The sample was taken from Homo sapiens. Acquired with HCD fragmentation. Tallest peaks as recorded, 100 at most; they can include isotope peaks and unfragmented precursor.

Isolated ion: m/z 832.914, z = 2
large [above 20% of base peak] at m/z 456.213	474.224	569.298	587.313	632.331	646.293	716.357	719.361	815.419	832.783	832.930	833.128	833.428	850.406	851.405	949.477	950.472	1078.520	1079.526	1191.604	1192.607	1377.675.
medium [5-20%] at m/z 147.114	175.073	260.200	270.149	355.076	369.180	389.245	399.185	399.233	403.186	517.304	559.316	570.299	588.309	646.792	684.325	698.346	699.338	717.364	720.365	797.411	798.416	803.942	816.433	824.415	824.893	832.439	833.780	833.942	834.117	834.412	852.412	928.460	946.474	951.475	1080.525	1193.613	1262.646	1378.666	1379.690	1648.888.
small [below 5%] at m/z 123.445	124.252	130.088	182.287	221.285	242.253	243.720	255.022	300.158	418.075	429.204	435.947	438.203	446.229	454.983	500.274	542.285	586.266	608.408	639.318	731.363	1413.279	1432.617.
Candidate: SSIDALEVMSDQELK, near certain, 99%
Theoretical neutral mass: 1663.7975 Da; Species: Homo sapiens; Residues whose order the peaks leave open: none
Assignments:
mz,ion
1078.520,y9+
850.406,y7+
949.477,y8+
719.361,y6+
1079.526,y9+ 13C
1191.604,y10+
456.213,b5-H2O+
851.405,y7+ 13C
474.224,b5+
569.298,b6-H2O+
716.357,b7+
950.472,y8+ 13C
632.331,y5+
1192.607,y10+ 13C
587.313,b6+
815.419,b8+
1377.675,y12+
852.412,y7+ 13C2
720.365,y6+ 13C
403.186,b4+
147.114,y1+
797.411,b8-H2O+
1262.646,y11+
1080.525,y9+ 13C2
260.200,y2+
270.149,b3-H2O+
559.316,a6+
698.346,b7-H2O+
946.474,b9+
951.475,y8+ 13C2
517.304,y4+
798.416,b8-H2O+ 13C
570.299,b6-H2O+ 13C
175.073,b2+
389.245,y3+
1193.613,y10+ 13C2
928.460,b9-H2O+
717.364,b7+ 13C
300.158,int. IDA
429.204,int. DALE
130.088,y1-NH3+
500.274,y4-NH3+
446.229,a5+